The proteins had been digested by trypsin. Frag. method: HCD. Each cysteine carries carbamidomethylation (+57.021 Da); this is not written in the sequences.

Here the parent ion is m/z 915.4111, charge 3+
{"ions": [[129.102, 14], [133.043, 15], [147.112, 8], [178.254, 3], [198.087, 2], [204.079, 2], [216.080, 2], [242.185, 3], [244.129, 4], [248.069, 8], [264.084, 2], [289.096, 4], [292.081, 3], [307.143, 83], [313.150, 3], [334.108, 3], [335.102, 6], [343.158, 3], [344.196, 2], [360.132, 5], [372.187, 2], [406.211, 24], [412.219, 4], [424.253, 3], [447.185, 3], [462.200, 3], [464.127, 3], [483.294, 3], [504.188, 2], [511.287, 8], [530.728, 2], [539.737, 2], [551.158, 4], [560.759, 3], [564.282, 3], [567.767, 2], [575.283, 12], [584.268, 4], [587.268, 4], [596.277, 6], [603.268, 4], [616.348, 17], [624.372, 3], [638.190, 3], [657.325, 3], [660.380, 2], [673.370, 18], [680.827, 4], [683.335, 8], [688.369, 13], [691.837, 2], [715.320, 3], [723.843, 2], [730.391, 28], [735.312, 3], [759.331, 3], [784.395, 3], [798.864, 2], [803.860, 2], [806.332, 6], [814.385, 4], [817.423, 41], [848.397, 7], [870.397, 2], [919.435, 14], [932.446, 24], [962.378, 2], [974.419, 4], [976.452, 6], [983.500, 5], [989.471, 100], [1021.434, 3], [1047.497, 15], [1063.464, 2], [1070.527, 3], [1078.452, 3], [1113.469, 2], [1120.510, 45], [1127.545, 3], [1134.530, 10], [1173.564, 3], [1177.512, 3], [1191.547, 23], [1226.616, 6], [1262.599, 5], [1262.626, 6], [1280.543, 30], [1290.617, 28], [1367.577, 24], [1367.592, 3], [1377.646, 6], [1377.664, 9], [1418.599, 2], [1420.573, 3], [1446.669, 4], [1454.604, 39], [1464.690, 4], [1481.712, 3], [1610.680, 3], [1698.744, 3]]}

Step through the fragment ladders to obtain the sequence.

From precursor m/z 915.4111 and charge 3+, the neutral mass comes to 2743.211 Da.

y ions, from the C-terminus, starting at water plus a proton (19.018):
y1 147.112: +128.094 = K
y2 307.143: +160.031 = C(+57.02)
y3 406.211: +99.068 = V
y5 616.348: +210.137 = a gap that may be L/I + P (this step gives no order)
y6 673.370: +57.022 = G
y7 730.391: +57.021 = G
y8 817.423: +87.032 = S
y9 932.446: +115.023 = D
y10 989.471: +57.025 = G
y11 1120.510: +131.039 = M
y12 1280.543: +160.033 = C(+57.02)
y13 1367.577: +87.034 = S
y14 1454.604: +87.027 = S
Final y -> MH+: 1289.61 = a gap of unknown composition

Here is the b series, read from the N-terminus and starting from a proton (1.007):
b2 242.185: +241.178 = a gap that may be K + L/I (this step gives no order)
b ion 575.283: +333.098 = a gap that may be M(+15.99) + W (this step gives no order)
b ion 688.369: +113.086 = L/I
b ion 848.397: +160.028 = C(+57.02)
b ion 919.435: +71.038 = A
b ion 976.452: +57.017 = G
b ion 1047.497: +71.045 = A
b ion 1134.530: +87.033 = S
b ion 1191.547: +57.017 = G
b ion 1290.617: +99.070 = V
b ion 1377.646: +87.029 = S
b ion 1464.690: +87.044 = S

Together the steps give <gap 241.178><gap 333.098>LCAGASGVSSCMGDSGG<gap 210.137>VCK, with each open stretch written as its mass. Any L could be I.

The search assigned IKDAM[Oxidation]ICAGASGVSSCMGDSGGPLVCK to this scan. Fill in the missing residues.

241.178 = IK (calculated 241.179)
333.098 = DAM[Oxidation] (calculated 333.099)
210.137 = PL (calculated 210.137)
Whole peptide: calculated 2743.211 Da, measured 2743.211.

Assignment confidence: 0.99
Matched peaks: {"129.102": "y1-H2O", "133.043": "Imm-C(cam)", "147.112": "y1", "242.185": "b2", "244.129": "internal-KD", "248.069": "internal-SC", "264.084": "internal-CM-CO", "289.096": "internal-CAG", "292.081": "internal-CM", "307.143": "y2", "334.108": "internal-DAM[Oxidation]", "335.102": "internal-SSC", "360.132": "internal-CAGA", "406.211": "y3", "462.200": "internal-KDAM[Oxidation]", "464.127": "internal-CMGD", "511.287": "b5-CH4SO", "560.759": "y11^2", "567.767": "b11^2", "575.283": "b5", "587.268": "b12-H2O^2", "596.277": "b12^2", "616.348": "y5", "624.372": "b6-CH4SO", "673.370": "y6", "688.369": "b6", "723.843": "b15-H2O^2", "730.391": "y7", "803.860": "b16-H2O^2", "817.423": "y8", "848.397": "b7", "919.435": "b8", "932.446": "y9", "976.452": "b9", "983.500": "b10-CH4SO", "989.471": "y10", "1047.497": "b10", "1070.527": "b11-CH4SO", "1113.469": "b23^2", "1120.510": "y11", "1127.545": "b12-CH4SO", "1134.530": "b11", "1191.547": "b12", "1226.616": "b13-CH4SO", "1262.626": "a13", "1280.543": "y12", "1290.617": "b13", "1367.577": "y13", "1377.646": "b14", "1446.669": "b15-H2O", "1454.604": "y14", "1464.690": "b15"}